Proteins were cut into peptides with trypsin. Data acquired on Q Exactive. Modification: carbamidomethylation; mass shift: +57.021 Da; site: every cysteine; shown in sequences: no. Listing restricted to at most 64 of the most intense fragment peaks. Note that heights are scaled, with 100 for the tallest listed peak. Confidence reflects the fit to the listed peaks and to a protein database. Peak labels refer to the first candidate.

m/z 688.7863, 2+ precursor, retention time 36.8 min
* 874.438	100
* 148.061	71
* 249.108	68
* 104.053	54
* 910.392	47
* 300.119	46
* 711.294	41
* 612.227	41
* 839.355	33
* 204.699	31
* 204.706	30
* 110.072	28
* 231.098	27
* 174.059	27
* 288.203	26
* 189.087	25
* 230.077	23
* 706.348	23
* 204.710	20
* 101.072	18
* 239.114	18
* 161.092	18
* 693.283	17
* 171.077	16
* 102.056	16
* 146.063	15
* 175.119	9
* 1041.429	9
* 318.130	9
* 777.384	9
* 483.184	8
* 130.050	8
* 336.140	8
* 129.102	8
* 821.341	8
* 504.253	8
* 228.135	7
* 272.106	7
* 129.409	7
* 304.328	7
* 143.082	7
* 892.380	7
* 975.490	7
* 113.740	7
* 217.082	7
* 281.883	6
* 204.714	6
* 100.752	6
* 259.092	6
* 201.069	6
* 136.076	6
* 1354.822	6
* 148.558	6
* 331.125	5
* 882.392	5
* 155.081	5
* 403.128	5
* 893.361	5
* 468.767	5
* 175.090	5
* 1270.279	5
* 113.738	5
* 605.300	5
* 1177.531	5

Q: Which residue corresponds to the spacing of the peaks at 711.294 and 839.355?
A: The spacing comes out at 128.061. That corresponds to glutamine (Q), residue mass 128.059.

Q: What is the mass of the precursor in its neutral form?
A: Neutral mass = 2 × (m/z − 1.00728) = 1375.558 Da.

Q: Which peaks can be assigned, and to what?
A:
101.072 Imm-Q
102.056 Imm-E
104.053 Imm-M
110.072 Imm-H
130.050 y1-18
148.061 y1
161.092 int ST-28
171.077 int ST-18
189.087 int ST
217.082 int TD
228.135 int VQ
231.098 y2-18
239.114 b2
249.108 y2
259.092 int EE
318.130 y3-18
336.140 y3
483.184 b4
612.227 b5
693.283 b6-18
711.294 b6
821.341 b7-18
839.355 b7
882.392 a8
892.380 b8-18
893.361 b8-17
910.392 b8
1041.429 b9

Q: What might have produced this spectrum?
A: HTDEEVQAMSTE
How sure: 0.99

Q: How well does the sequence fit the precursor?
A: Theoretical m/z = 688.7854, thus error = +1.4 ppm.

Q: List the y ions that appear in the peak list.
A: y1, y2 and y3.

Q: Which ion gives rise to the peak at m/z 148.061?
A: m/z 148.061 = y1; the last residue (E), charge 1+.